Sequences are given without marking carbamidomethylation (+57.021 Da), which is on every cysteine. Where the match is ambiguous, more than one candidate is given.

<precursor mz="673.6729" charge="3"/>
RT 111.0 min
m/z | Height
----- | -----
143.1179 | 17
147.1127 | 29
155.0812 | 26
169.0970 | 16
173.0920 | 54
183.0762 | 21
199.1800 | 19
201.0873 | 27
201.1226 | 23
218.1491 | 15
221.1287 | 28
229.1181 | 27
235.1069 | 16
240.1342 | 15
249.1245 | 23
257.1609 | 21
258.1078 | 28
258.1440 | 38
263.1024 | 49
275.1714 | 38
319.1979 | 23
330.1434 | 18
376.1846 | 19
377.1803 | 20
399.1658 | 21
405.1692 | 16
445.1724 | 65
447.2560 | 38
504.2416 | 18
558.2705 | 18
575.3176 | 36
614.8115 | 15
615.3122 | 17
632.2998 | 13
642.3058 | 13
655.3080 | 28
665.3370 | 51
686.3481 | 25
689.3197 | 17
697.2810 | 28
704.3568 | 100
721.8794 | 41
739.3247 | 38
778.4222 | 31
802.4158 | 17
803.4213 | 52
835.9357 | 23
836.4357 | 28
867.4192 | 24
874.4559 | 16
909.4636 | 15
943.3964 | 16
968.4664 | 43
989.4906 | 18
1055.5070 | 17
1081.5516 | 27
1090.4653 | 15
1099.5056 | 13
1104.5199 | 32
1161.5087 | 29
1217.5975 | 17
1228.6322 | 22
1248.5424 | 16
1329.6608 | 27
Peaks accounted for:
m/z 147.1127: y1 +K
m/z 218.1491: y2 +A
m/z 319.1979: y3 +T
m/z 447.2560: y5 +GA
m/z 575.3176: y6 +Q
m/z 704.3568: y7 +E
m/z 803.4213: y8 +V
m/z 874.4559: y9 +A
m/z 989.4906: y10 +D
m/z 1104.5199: y11 +D
m/z 1217.5975: y12 +I
m/z 258.1078: b3 +AAD
m/z 405.1692: b4 +F
m/z 504.2416: b5 +V
m/z 632.2998: b6 +Q
m/z 689.3197: b7 +G
m/z 802.4158: b8 +L
m/z 201.1226: y2-NH3
m/z 686.3481: y7-H2O
m/z 377.1803: a4
Peptide candidates:
1. AADFVQGLIDDAVEQGATAK | 0.99
PTMs: none
Molecular formula: C87H139N23O32
Intensity explained: 32%
Residues the ladder does not order: A1-D3, G16-A17
Likely interfering peptide: EAFDLITFLTKGEYDQK (3+, m/z 673.34): b2 201.0873, y2 275.1714, y6 739.3247, y7 867.4192, y8 968.4664, y9 1081.5516, y11 1329.6608

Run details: The proteins had been digested by trypsin.